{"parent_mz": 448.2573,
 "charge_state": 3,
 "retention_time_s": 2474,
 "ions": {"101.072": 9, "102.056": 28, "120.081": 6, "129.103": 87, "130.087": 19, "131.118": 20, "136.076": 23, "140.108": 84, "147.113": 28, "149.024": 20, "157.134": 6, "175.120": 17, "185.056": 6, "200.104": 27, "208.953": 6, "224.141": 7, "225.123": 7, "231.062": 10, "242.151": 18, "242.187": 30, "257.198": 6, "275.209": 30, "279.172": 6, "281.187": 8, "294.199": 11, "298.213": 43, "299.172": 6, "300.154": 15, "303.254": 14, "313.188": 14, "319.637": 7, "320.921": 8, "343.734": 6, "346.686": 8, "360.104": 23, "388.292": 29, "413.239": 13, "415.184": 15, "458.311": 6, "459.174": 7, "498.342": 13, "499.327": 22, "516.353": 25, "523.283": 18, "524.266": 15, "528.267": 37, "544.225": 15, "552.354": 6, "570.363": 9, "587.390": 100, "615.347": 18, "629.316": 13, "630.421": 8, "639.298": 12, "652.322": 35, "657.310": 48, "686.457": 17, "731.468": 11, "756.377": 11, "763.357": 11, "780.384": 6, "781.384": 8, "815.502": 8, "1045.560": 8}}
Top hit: LK[+56.0262]DDEVAQLKK [50%]
Observed mass: 1341.750 Da
Assigned peaks: 147.11 = y1+, 275.21 = y2+, 388.29 = y3+, 516.35 = y4+, 587.39 = y5+, 294.20 = y5++, 686.46 = y6+, 343.73 = y6++, 815.50 = y7+, 1045.56 = y9+, 523.28 = y9++, 615.35 = y10++, 298.21 = b2+, 413.24 = b3+, 528.27 = b4+, 657.31 = b5+, 756.38 = b6+, 129.10 = y1-H2O+, 130.09 = y1-NH3+, 257.20 = y2-H2O+, 498.34 = y4-H2O+, 499.33 = y4-NH3+, 570.36 = y5-NH3+, 281.19 = b2-NH3+, 639.30 = b5-H2O+, 629.32 = a5+, 200.10 = internal AQ, 231.06 = internal DD, 242.15 = internal QL, 242.19 = internal LK, 299.17 = internal VAQ, 300.15 = internal K[+56.0262]D, 313.19 = internal AQL, 360.10 = internal DDE, 415.18 = internal K[+56.0262]DD, 459.17 = internal DDEV, 544.23 = internal K[+56.0262]DDE, 101.07 = Imm-Q, 102.06 = Imm-E

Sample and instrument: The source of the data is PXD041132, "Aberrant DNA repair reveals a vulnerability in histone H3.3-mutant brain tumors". organism=Homo sapiens. Experimental condition: strain: U2OS; material: cells (histone gel bands from total extract). The sample was digested using trypsin. The instrument was Q Exactive HF, and the fragmentation method was HCD.